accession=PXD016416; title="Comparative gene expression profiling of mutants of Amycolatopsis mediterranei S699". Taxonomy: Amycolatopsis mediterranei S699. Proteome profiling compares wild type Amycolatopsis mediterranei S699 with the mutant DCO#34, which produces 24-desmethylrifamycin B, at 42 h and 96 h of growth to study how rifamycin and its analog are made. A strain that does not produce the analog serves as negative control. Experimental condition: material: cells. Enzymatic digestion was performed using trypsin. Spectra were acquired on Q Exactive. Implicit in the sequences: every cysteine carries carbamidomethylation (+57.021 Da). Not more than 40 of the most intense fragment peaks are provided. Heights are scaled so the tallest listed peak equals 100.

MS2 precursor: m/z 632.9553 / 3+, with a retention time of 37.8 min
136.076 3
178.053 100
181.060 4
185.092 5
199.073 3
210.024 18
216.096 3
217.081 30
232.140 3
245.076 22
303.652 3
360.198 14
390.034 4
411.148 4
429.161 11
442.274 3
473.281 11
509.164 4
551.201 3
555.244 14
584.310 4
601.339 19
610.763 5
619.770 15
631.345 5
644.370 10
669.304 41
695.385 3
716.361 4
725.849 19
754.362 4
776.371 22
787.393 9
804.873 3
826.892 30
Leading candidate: DETTIVEGAGDADQIQGR with a sodium ion in place of a proton (+21.982 Da); the site is not settled
Estimated confidence: 0.90
Not ruled out: none close
Protein: Chaperonin GroEL (groEL, A0A9R0UDX7); Species: Amycolatopsis mediterranei
Annotated peaks:
217.081: a2
232.140: y2
245.076: b2
360.198: y3
429.161: b4-H2O
473.281: y4
555.244: y11^2
584.310: y5-NH3
601.339: y5
610.763: y12-H2O^2
619.770: y12^2
669.304: y13^2
716.361: y6
725.849: y14^2
776.371: y15^2
787.393: y7
826.892: y16^2